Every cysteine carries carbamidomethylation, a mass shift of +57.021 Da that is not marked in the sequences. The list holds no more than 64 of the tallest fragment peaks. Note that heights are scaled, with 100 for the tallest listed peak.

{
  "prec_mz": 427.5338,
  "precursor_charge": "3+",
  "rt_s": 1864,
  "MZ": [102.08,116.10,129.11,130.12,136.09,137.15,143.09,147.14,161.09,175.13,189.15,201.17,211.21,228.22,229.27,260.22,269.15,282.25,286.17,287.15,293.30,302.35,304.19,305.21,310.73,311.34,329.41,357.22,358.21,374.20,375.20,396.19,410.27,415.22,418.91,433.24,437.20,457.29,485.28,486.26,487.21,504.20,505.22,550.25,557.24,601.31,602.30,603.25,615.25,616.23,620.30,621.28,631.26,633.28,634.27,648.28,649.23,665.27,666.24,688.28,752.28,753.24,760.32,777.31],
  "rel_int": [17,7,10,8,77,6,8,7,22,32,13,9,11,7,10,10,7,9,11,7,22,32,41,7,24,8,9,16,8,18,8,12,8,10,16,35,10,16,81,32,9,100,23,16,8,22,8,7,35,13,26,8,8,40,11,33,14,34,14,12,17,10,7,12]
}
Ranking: {"AREQYEAEER": 0.99}
Precursor mass error: +0.2 ppm; Share of listed intensity explained: 50%; Backbone bonds with an ion: 8 of 9; Residues the ladder does not order: A1-R2
Interpreted peaks: 175.13 y(1), 304.19 y(2), 433.24 y(3), 504.20 y(4), 633.28 y(5), 228.22 b(2), 357.22 b(3), 485.28 b(4), 648.28 b(5), 777.31 b(6), 286.17 y(2)-H2O, 415.22 y(3)-H2O, 760.32 b(6)-NH3, 457.29 a(4), 136.09 immonium Y, 486.26 b(4) iso1, 505.22 y(4) iso1, 634.27 y(5) iso1, 649.23 b(5) iso1

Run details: Proteolysis was carried out with trypsin. The method of fragmentation was HCD. Fragment tolerance: 0.5 m/z.